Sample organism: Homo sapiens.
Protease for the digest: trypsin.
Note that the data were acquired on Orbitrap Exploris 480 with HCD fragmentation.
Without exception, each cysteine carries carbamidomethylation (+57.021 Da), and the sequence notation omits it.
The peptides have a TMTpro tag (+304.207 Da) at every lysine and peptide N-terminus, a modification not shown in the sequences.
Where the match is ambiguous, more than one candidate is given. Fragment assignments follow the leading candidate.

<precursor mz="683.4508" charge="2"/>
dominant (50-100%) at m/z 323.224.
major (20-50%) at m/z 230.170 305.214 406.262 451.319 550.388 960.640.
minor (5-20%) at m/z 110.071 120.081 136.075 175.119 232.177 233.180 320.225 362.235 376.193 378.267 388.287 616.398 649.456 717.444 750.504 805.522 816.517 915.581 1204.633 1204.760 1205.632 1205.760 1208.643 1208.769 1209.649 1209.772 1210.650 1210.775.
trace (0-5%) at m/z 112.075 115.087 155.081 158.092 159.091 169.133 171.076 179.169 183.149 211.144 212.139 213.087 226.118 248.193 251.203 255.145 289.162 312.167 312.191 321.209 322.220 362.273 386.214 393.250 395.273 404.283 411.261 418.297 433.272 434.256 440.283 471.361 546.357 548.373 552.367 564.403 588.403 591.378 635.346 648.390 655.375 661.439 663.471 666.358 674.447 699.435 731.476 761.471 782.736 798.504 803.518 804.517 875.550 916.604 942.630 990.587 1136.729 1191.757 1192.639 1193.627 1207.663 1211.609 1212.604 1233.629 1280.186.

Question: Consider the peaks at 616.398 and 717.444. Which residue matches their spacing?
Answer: The spacing comes out at 101.046. That corresponds to threonine (T), residue mass 101.048.

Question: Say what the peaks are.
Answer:
  451.319 y1
  550.388 y2
  649.456 y3
  750.504 y4
  960.640 y6
  406.262 b1
  616.398 b3
  717.444 b4
  816.517 b5
  915.581 b6
  942.630 y6-H2O
  699.435 b4-H2O
  798.504 b5-H2O
  378.267 a1
  588.403 a3
  674.447 prec-H2O^2
  312.191 int. PIT
  411.261 int. PITV
  305.214 cleaved tag

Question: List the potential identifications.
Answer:
1) TPITVVK - 90%

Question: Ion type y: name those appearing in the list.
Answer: y1, y2, y3, y4 and y6.

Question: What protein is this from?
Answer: Gelsolin (GSN, P06396), residues 742 to 748; number of other genes with the same peptide: 1.